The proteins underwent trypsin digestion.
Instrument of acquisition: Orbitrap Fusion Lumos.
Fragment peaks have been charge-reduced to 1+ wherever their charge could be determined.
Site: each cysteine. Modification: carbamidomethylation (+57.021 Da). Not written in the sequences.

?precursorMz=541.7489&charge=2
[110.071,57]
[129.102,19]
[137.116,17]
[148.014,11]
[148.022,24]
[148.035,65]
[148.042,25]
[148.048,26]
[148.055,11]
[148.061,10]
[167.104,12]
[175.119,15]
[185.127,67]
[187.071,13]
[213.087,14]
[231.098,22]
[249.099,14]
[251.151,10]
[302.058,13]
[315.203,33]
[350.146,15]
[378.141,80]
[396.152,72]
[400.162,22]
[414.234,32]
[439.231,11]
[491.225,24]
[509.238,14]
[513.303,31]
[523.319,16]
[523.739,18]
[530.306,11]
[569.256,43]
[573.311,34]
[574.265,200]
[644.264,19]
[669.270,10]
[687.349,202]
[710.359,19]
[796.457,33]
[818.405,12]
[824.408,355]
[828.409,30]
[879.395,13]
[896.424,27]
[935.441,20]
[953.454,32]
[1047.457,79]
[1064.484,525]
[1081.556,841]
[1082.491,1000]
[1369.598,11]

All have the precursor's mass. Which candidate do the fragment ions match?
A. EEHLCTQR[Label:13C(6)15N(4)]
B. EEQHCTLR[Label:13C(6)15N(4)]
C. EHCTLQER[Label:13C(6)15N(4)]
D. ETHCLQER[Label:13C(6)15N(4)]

A (EEHLCTQR[Label:13C(6)15N(4)]). Count the b and y ions that match: 9 for A, 3 for B, 2 for C and 3 for D.

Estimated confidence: near certain, 99%
Marked peaks: 1082.491 p+, 824.408 y6+, 687.349 y5+, 574.265 y4+, 378.141 b3-H2O+, 396.152 b3+, 185.127 y1+, 110.071 immonium H, 414.234 y3+, 953.454 y7+, 491.225 b4-H2O+, 231.098 a2+, 935.441 y7-H2O+, 509.238 b4+, 669.270 b5+